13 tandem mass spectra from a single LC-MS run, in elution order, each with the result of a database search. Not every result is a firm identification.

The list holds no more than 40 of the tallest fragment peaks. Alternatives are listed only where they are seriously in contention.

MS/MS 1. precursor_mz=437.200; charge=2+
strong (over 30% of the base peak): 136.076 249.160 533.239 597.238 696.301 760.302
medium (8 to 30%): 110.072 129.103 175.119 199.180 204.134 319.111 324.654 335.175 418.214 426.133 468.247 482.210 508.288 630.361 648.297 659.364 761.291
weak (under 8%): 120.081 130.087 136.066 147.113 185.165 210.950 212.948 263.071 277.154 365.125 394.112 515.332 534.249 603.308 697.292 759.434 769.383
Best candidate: IYDM[Oxidation]MGK, good
Mods: oxidation on M4 | Formula: C37H60N8O12S2 | Bond coverage: 6 of 6 | Order not shown by the fragments: none
Ion assignments: 129.10 is y(1)-H2O; 130.09 is y(1)-NH3; 136.08 is Y immonium; 147.11 is y(1); 204.13 is y(2); 249.16 is a(2); 263.07 is int. DM[Oxidation]; 277.15 is b(2); 335.18 is y(3); 394.11 is int. DM[Oxidation]M; 418.21 is y(4)-CH4SO; 426.13 is int. YDM[Oxidation]; 482.21 is y(4); 533.24 is y(5)-CH4SO; 597.24 is y(5); 696.30 is y(6)-CH4SO; 760.30 is y(6)

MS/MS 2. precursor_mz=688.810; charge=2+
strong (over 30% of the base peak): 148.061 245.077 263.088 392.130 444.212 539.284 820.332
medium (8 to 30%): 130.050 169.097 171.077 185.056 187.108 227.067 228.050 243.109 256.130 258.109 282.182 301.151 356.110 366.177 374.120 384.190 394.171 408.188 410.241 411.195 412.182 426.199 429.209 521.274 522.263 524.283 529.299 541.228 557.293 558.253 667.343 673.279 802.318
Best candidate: TSSPAIQNSVEDE, good
Mods: none | Formula: C55H89N15O26 | Bond coverage: 5 of 12 | Species: Homo sapiens | Order not shown by the fragments: T1-A5, Q7-V10
Ion assignments: 130.05 is y(1)-H2O; 148.06 is y(1); 169.10 is int. PA; 171.08 is b(2)-H2O; 187.11 is int. SV; 243.11 is int. QN; 245.08 is y(2)-H2O; 256.13 is int. SPA; 258.11 is b(3)-H2O; 263.09 is y(2); 282.18 is int. PAI; 301.15 is int. NSV; 374.12 is y(3)-H2O; 392.13 is y(3); 410.24 is int. PAIQ; 426.20 is b(5)-H2O; 429.21 is int. QNSV; 444.21 is b(5); 524.28 is int. PAIQN; 529.30 is a(6); 539.28 is b(6)-H2O; 557.29 is b(6); 667.34 is b(7)-H2O; 802.32 is y(7)-H2O; 820.33 is y(7)

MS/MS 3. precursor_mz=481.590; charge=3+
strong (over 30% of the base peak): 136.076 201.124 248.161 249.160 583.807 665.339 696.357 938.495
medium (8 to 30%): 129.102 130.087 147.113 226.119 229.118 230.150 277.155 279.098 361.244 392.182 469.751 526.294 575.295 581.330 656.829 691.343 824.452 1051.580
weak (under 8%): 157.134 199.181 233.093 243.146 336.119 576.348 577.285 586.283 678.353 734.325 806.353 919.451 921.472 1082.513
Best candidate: LYDINKDGYITK, firm
Mods: none | Formula: C66H103N15O21 | Bond coverage: 11 of 11 | Order not shown by the fragments: none
Ion assignments: 129.10 is y(1)-H2O; 130.09 is y(1)-NH3; 136.08 is Y immonium; 147.11 is y(1); 201.12 is int. DI-CO; 229.12 is int. DI; 230.15 is y(2)-H2O; 243.15 is int. NK; 248.16 is y(2); 249.16 is a(2); 277.16 is b(2); 279.10 is int. YD; 336.12 is int. DGY; 361.24 is y(3); 392.18 is b(3); 469.75 is y(8) 2+; 526.29 is y(9) 2+; 575.30 is y(10)-NH3 2+; 581.33 is y(5); 583.81 is y(10) 2+; 656.83 is y(11)-NH3 2+; 665.34 is y(11) 2+; 696.36 is y(6); 824.45 is y(7); 919.45 is b(8); 921.47 is y(8)-NH3; 938.50 is y(8); 1051.58 is y(9); 1082.51 is b(9)

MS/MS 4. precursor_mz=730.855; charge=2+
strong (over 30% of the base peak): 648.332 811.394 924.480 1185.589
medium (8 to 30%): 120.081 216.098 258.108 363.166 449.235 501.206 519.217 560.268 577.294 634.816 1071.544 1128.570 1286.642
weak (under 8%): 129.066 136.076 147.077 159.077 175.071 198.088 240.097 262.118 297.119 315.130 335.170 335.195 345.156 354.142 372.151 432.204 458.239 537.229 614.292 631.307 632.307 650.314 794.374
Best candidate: SSTGGFLYAQNSTK, firm
Mods: none | Formula: C63H97N17O23 | Bond coverage: 10 of 13 | Species: Homo sapiens | Order not shown by the fragments: S12-K14
Ion assignments: 120.08 is F immonium; 136.08 is Y immonium; 147.08 is a(2); 159.08 is int. TG; 175.07 is b(2); 198.09 is int. TGG-H2O; 216.10 is int. TGG; 258.11 is b(3)-H2O; 262.12 is int. GGF; 315.13 is b(4)-H2O; 335.20 is y(3); 363.17 is int. YAQ; 372.15 is b(5)-H2O; 449.24 is y(4); 519.22 is b(6)-H2O; 537.23 is b(6); 560.27 is y(5)-NH3; 577.29 is y(5); 631.31 is y(6)-NH3; 632.31 is b(7)-H2O; 634.82 is y(12)-H2O 2+; 648.33 is y(6); 650.31 is b(7); 794.37 is y(7)-NH3; 811.39 is y(7); 924.48 is y(8); 1071.54 is y(9); 1128.57 is y(10); 1185.59 is y(11); 1286.64 is y(12)

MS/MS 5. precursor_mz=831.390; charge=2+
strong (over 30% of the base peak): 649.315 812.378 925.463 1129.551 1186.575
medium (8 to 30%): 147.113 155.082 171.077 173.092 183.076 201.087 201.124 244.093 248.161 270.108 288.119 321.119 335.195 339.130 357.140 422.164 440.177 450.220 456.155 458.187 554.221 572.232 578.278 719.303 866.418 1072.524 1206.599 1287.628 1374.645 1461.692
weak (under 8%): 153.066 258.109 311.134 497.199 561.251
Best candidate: EASSTGGFLYAQN[Deamidated]STK, firm
Mods: deamidation on N13 | Formula: C71H108N18O28 | Bond coverage: 14 of 15 | Species: Homo sapiens | Order not shown by the fragments: E1-A2
Ion assignments: 147.11 is y(1); 173.09 is a(2); 183.08 is b(2)-H2O; 201.09 is b(2); 244.09 is int. QN[Deamidated]; 248.16 is y(2); 270.11 is b(3)-H2O; 288.12 is b(3); 335.20 is y(3); 357.14 is b(4)-H2O; 450.22 is y(4); 458.19 is b(5)-H2O; 561.25 is y(5)-NH3; 572.23 is b(7)-H2O; 578.28 is y(5); 649.32 is y(6); 719.30 is b(8)-H2O; 812.38 is y(7); 925.46 is y(8); 1072.52 is y(9); 1129.55 is y(10); 1186.58 is y(11); 1287.63 is y(12); 1374.65 is y(13); 1461.69 is y(14)

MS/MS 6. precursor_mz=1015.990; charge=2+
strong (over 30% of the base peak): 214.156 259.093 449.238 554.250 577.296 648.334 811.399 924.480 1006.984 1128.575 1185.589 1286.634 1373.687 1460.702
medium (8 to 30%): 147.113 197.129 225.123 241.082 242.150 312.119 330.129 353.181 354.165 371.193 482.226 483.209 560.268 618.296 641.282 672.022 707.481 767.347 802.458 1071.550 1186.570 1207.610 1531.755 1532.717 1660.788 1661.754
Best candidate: QLEEASSTGGFLYAQNSTK, firm
Mods: none | Formula: C87H135N23O33 | Bond coverage: 15 of 18 | Species: Homo sapiens | Order not shown by the fragments: Q1-L2, N16-T18
Ion assignments: 147.11 is y(1); 214.16 is a(2); 225.12 is b(2)-NH3; 241.08 is int. EE-H2O; 242.15 is b(2); 259.09 is int. EE; 312.12 is int. EEA-H2O; 330.13 is int. EEA; 353.18 is b(3)-H2O; 354.17 is b(3)-NH3; 371.19 is b(3); 449.24 is y(4); 482.23 is b(4)-H2O; 483.21 is b(4)-NH3; 554.25 is b(5)-NH3; 560.27 is y(5)-NH3; 577.30 is y(5); 641.28 is b(6)-NH3; 648.33 is y(6); 811.40 is y(7); 924.48 is y(8); 1006.98 is parent-H2O 2+; 1071.55 is y(9); 1128.58 is y(10); 1185.59 is y(11); 1286.63 is y(12); 1373.69 is y(13); 1460.70 is y(14); 1531.76 is y(15); 1660.79 is y(16)

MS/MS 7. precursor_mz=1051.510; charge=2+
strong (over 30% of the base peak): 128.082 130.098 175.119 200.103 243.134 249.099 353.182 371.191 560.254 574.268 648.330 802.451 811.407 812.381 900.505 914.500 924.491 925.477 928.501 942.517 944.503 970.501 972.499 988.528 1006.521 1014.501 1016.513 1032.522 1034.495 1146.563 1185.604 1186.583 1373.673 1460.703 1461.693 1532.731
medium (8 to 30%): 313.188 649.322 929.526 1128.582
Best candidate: AQLEEASSTGGFLYAQNSTK, good
Mods: none | Formula: C90H140N24O34 | Bond coverage: 9 of 19 | Species: Homo sapiens | Order not shown by the fragments: A1-Q2, E4-A6, S8-T9, G11-F12, A15-K20
Ion assignments: 200.10 is b(2); 313.19 is b(3); 353.18 is int. QLE-H2O; 371.19 is int. QLE; 648.33 is y(6); 811.41 is y(7); 924.49 is y(8); 1128.58 is y(10); 1185.60 is y(11); 1373.67 is y(13); 1460.70 is y(14)

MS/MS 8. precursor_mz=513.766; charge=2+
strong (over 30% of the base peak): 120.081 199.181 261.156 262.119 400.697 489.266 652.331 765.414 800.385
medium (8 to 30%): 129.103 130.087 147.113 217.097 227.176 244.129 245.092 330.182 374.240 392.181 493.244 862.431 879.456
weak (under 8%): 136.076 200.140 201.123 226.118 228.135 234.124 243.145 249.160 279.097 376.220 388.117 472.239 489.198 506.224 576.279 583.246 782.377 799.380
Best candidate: FNLYDLNK, tentative / FNLYDINK, tentative
Ion assignments under the best match: 120.08 is F immonium; 129.10 is y(1)-H2O; 130.09 is y(1)-NH3; 136.08 is Y immonium; 147.11 is y(1); 200.14 is int. NL-CO; 228.14 is int. NL; 234.12 is a(2); 243.15 is y(2)-H2O; 244.13 is y(2)-NH3; 245.09 is b(2)-NH3; 261.16 is y(2); 262.12 is b(2); 279.10 is int. YD; 374.24 is y(3); 392.18 is int. LYD; 472.24 is y(4)-NH3; 489.27 is y(4); 506.22 is int. NLYD; 652.33 is y(5); 765.41 is y(6); 862.43 is y(7)-NH3; 879.46 is y(7)

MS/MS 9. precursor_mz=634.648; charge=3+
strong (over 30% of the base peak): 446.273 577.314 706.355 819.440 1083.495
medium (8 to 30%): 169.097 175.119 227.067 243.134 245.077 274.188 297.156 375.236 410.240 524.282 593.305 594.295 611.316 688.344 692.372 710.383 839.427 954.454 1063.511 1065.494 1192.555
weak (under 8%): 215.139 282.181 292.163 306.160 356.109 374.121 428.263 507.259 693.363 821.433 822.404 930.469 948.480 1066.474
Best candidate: PAIQNSVEDELEMATVR, firm
Mods: none | Formula: C79H132N22O30S | Bond coverage: 15 of 16 | Species: Homo sapiens | Order not shown by the fragments: P1-A2
Ion assignments: 169.10 is b(2); 175.12 is y(1); 215.14 is int. EL-CO; 227.07 is int. ED-H2O; 243.13 is int. EL; 245.08 is int. ED; 274.19 is y(2); 282.18 is b(3); 356.11 is int. EDE-H2O; 374.12 is int. EDE; 375.24 is y(3); 410.24 is b(4); 428.26 is y(4)-H2O; 446.27 is y(4); 507.26 is b(5)-NH3; 524.28 is b(5); 577.31 is y(5); 593.31 is b(6)-H2O; 611.32 is b(6); 688.34 is y(6)-H2O; 692.37 is b(7)-H2O; 693.36 is b(7)-NH3; 706.36 is y(6); 710.38 is b(7); 819.44 is y(7); 822.40 is b(8)-NH3; 839.43 is b(8); 930.47 is y(8)-H2O; 948.48 is y(8); 954.45 is b(9); 1063.51 is y(9); 1065.49 is b(10)-H2O; 1066.47 is b(10)-NH3; 1083.50 is b(10); 1192.56 is y(10)

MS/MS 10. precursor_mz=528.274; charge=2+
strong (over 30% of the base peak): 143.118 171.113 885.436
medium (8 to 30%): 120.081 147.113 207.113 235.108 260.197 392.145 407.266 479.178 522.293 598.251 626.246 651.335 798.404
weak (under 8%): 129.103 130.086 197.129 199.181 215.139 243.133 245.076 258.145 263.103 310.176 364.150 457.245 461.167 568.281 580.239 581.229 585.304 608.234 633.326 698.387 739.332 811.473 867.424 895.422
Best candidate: AVSFEDFIK, firm
Mods: none | Formula: C50H74N10O15 | Bond coverage: 7 of 8 | Species: Homo sapiens | Order not shown by the fragments: A1-V2
Ion assignments: 120.08 is F immonium; 129.10 is y(1)-H2O; 130.09 is y(1)-NH3; 143.12 is a(2); 147.11 is y(1); 171.11 is b(2); 207.11 is int. SF-CO; 235.11 is int. SF; 245.08 is int. ED; 258.15 is b(3); 260.20 is y(2); 263.10 is int. DF; 364.15 is int. SFE; 392.15 is int. FED; 407.27 is y(3); 479.18 is int. SFED; 522.29 is y(4); 633.33 is y(5)-H2O; 651.34 is y(5); 798.40 is y(6); 867.42 is y(7)-H2O; 885.44 is y(7)

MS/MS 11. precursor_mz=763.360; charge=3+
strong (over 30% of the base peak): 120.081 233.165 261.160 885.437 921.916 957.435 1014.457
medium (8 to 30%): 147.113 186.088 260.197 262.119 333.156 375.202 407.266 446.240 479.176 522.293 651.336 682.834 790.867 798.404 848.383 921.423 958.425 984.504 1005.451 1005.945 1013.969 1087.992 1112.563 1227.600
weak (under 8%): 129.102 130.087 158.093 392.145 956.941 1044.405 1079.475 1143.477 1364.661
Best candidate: LFNAFDTDHN[Deamidated]GAVSFEDFIK, firm
Mods: deamidation on N10 | Formula: C105H146N24O34 | Bond coverage: 17 of 19 | Species: Homo sapiens | Order not shown by the fragments: T7-D8, G11-A12
Ion assignments: 120.08 is F immonium; 129.10 is y(1)-H2O; 130.09 is y(1)-NH3; 147.11 is y(1); 158.09 is int. NA-CO; 186.09 is int. NA; 233.17 is a(2); 260.20 is y(2); 261.16 is b(2); 262.12 is int. FN; 333.16 is int. FNA; 375.20 is b(3); 392.15 is int. FED; 407.27 is y(3); 446.24 is b(4); 479.18 is int. FDTD; 522.29 is y(4); 651.34 is y(5); 682.83 is y(12) 2+; 790.87 is y(14) 2+; 798.40 is y(6); 848.38 is y(15) 2+; 885.44 is y(7); 921.92 is y(16) 2+; 957.44 is y(17) 2+; 984.50 is y(8); 1005.45 is y(18)-H2O 2+; 1005.95 is y(18)-H2O 2+ isotope; 1014.46 is y(18) 2+; 1079.48 is y(19)-NH3 2+; 1087.99 is y(19) 2+; 1112.56 is y(10); 1227.60 is y(11); 1364.66 is y(12)

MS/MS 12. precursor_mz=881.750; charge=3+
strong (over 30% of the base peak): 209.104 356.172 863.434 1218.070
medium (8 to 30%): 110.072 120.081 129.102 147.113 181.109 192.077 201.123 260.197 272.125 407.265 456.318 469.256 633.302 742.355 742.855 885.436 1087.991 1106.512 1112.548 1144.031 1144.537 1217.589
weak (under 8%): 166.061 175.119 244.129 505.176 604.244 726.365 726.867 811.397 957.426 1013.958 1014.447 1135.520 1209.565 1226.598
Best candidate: AHFLFNAFDTDHN[Deamidated]GAVSFEDFIK, tentative / AHFLFNAFDTDHNGAVSFEDFIK as its M+1 isotope, speculative / AHFLFN[Deamidated]AFDTDHNGAVSFEDFIK, speculative
Species: Homo sapiens
Ion assignments under the best match: 110.07 is H immonium; 120.08 is F immonium; 129.10 is y(1)-H2O; 147.11 is y(1); 181.11 is a(2); 209.10 is b(2); 260.20 is y(2); 356.17 is b(3); 407.27 is y(3); 469.26 is b(4); 885.44 is y(7); 957.43 is y(17) 2+; 1014.45 is y(18) 2+; 1087.99 is y(19) 2+; 1135.52 is y(20)-H2O 2+; 1144.54 is y(20) 2+; 1209.57 is y(11)-H2O; 1218.07 is y(21) 2+

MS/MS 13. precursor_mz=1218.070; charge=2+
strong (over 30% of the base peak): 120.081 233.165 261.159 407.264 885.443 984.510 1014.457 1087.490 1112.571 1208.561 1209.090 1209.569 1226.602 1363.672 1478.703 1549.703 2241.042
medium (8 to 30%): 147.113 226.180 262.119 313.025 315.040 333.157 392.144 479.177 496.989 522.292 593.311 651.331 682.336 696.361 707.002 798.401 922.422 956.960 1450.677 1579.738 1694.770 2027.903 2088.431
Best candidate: FLFNAFDTDHNGAVSFEDFIK as its M+1 isotope, good
Mods: none | Formula: C114H156N26O34 | Bond coverage: 15 of 20 | Species: Homo sapiens | Order not shown by the fragments: F1-L2, F3-A5, G12-A13, F19-I20
Ion assignments: 120.08 is F immonium; 147.11 is y(1); 233.17 is a(2); 261.16 is b(2); 262.12 is int. FN; 333.16 is int. FNA; 392.14 is int. FED; 407.26 is y(3); 479.18 is int. FDTD; 522.29 is y(4); 593.31 is b(5); 651.33 is y(5); 682.34 is y(12) 2+; 798.40 is y(6); 885.44 is y(7); 984.51 is y(8); 1014.46 is b(18) 2+; 1087.49 is y(19) 2+; 1112.57 is y(10); 1208.56 is parent-H2O 2+; 1209.57 is y(11)-NH3; 1226.60 is y(11); 1363.67 is y(12); 1478.70 is y(13); 1549.70 is b(14); 1579.74 is y(14); 1694.77 is y(15); 2027.90 is b(18)

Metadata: The sample was taken from Homo sapiens. Fragmentation was done with HCD.